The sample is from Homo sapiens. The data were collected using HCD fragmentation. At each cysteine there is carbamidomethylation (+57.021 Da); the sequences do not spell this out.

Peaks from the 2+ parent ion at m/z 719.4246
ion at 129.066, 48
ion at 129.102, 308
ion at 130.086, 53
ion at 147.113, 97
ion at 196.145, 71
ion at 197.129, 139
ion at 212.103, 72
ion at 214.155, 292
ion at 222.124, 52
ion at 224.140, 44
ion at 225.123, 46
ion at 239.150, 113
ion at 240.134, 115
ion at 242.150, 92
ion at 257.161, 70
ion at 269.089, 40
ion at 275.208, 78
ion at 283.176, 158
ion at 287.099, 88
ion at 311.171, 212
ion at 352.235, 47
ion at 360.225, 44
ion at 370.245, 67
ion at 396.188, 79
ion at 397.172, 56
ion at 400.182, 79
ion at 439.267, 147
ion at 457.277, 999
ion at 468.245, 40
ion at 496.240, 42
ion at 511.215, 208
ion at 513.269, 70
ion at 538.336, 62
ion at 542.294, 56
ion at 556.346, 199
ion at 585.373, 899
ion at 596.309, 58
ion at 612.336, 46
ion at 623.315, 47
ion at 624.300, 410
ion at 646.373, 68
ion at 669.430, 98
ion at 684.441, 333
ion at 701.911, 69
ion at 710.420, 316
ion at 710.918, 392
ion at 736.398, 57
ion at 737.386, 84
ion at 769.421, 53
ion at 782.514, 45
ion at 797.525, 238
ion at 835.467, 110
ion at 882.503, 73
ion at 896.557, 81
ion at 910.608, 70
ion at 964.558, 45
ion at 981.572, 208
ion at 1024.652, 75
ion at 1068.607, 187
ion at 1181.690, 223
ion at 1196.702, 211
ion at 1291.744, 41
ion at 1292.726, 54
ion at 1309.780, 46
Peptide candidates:
- KQIGDNLIVPGGVK [99%]
Mods: none
Molecular formula: C64H112N18O19
Calculated mass: 1436.8351 Da
Bond coverage: 9 of 13
Protein's organism: Homo sapiens
Neutral mass: 1436.835 Da
Order taken from the database: K1-Q2, G4-D5, G11-V13
Peaks accounted for: 457.277 [y5]; 710.918 [precursor-NH3++]; 710.420 [precursor-H2O++]; 129.102 [y1-H2O]; 214.155 [int(QI-CO)]; 1181.690 [y12]; 311.171 [int(VPGG)]; 981.572 [b9]; 556.346 [y6]; 1068.607 [y11]; 197.129 [int(VP)]; 240.134 [b2-NH3]; 239.150 [b2-H2O]; 669.430 [y7]; 147.113 [y1]; 242.150 [int(QI)]; 287.099 [int(GDN)]; 896.557 [y9]; 400.182 [int(IGDN)]; 882.503 [b8]; 212.103 [int(PGG)]; 257.161 [b2]; 646.373 [b13++]; 370.245 [b3]; 542.294 [b5]; 1292.726 [y13-NH3]; 769.421 [b7]; 130.086 [y1-NH3]; 352.235 [b3-H2O]; 782.514 [y8]; 360.225 [y4]; 1291.744 [b13]